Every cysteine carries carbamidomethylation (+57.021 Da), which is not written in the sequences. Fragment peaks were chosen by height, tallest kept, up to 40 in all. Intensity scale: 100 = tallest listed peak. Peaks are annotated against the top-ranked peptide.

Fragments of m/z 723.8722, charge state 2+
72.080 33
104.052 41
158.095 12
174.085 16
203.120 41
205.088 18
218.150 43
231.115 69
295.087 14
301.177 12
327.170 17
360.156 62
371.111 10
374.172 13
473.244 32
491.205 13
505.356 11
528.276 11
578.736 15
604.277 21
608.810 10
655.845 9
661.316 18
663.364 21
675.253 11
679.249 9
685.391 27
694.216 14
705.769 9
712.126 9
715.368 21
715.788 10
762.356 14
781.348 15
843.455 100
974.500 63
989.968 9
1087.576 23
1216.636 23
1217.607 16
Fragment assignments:
m/z 218.150: y2 +AK
m/z 685.391: y6
m/z 843.455: y8 +GT
m/z 974.500: y9 +M
m/z 1087.576: y10 +L
m/z 1216.636: y11 +E
m/z 608.810: y11^2
m/z 231.115: b2 +MV
m/z 360.156: b3 +E
m/z 473.244: b4 +L
m/z 604.277: b5 +M
m/z 661.316: b6 +G
m/z 762.356: b7 +T
m/z 203.120: a2
m/z 715.368: precursor-NH3^2
m/z 374.172: int ELM
m/z 72.080: V immonium
m/z 104.052: M immonium
Leading candidate: MVELMGTPEQIAK (0.99)
Calculated mass: 1445.7258 Da | Precursor error: +2.8 ppm | Matched intensity: 70% | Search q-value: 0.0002 | Protein: Far upstream element-binding protein 2 (L484_019523, W9R3G4) | Measured neutral mass: 1445.730 Da

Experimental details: This one is from Morus alba. Sample conditions: material: suspension culture cells; extract: total protein, phenol extraction, tryptic digest; time: 72 h. Proteins were digested with trypsin. Fragmentation: CID; instrument: 6550 iFunnel Q-TOF LC/MS.